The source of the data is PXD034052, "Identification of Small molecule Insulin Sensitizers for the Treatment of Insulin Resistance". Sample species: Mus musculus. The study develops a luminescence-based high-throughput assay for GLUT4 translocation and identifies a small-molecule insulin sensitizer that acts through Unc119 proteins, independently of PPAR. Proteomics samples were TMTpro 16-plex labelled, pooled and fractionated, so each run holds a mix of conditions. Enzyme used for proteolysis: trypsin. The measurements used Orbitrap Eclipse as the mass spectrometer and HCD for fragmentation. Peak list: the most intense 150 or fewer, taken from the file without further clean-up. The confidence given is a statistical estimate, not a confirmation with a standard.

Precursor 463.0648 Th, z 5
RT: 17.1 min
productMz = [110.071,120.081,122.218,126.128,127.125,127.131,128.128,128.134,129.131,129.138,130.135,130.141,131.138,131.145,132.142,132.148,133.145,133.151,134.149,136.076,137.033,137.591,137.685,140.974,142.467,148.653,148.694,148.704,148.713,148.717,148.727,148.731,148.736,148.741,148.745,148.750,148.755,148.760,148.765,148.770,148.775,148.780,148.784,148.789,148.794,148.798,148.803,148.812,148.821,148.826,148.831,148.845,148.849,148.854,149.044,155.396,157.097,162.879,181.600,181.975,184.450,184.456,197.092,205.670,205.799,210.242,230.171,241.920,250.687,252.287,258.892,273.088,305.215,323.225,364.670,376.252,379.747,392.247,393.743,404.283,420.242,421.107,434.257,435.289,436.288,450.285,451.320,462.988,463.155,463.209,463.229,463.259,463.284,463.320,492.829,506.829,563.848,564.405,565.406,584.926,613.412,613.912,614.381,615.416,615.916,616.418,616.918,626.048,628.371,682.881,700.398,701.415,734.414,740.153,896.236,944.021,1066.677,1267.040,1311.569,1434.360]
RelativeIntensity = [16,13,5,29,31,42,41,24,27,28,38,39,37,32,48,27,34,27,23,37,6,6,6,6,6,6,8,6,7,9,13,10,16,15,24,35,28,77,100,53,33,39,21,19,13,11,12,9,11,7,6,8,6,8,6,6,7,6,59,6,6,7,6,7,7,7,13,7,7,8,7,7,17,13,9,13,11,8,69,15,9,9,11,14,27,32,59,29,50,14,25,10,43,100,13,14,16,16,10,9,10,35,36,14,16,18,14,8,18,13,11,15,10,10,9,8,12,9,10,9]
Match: (tmtpro)-VRPEIINESGNPSYK(tmtpro)
Match confidence: secure, 99%
Theoretical neutral mass: 2310.2829 Da | Precursor error: +2.0 ppm | Matched intensity: 37% | Bond coverage: 10 of 14 | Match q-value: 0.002 | Stretches of unproven order: R2-E4, S9-G10, N11-P12
Explained peaks: 393.743 is b4(2+), 451.320 is y1, 132.142 is reporter ion, 127.131 is reporter ion, 128.128 is reporter ion, 130.141 is reporter ion, 130.135 is reporter ion, 131.138 is reporter ion, 136.076 is immonium Y, 614.381 is y2, 133.145 is reporter ion, 450.285 is b5(2+), 131.145 is reporter ion, 127.125 is reporter ion, 126.128 is reporter ion, 129.138 is reporter ion, 132.148 is reporter ion, 129.131 is reporter ion, 133.151 is reporter ion, 128.134 is reporter ion, 134.149 is reporter ion, 628.371 is b8(2+), 305.215 is tag ion, 563.848 is b7(2+), 701.415 is y3, 404.283 is b1, 506.829 is b6(2+), 700.398 is b10(2+)